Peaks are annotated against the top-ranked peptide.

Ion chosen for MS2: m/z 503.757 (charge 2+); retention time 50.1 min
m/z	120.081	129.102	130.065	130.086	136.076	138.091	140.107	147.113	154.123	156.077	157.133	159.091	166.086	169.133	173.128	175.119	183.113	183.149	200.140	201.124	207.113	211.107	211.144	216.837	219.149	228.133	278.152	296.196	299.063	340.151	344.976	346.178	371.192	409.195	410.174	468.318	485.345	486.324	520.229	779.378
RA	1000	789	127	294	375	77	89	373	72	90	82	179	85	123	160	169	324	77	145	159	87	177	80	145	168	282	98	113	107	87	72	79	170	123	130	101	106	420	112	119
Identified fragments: 129.10 [y1-H2O] | 130.09 [y1-NH3] | 147.11 [y1] | 200.14 [a2] | 211.11 [b2-NH3] | 228.13 [b2] | 278.15 [y2] | 371.19 [int(LEQ)] | 409.20 [y3] | 520.23 [y4-NH3] | 779.38 [y6]
Proposed peptide: LNLEQMMK (probable)
PTMs: none
Intensity explained: 35%
Cleavages seen: 4 of 7
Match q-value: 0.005

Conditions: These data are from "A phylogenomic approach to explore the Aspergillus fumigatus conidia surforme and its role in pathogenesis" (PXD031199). Proteins were proteolysed with trypsin. Acquisition was done on Q Exactive HF.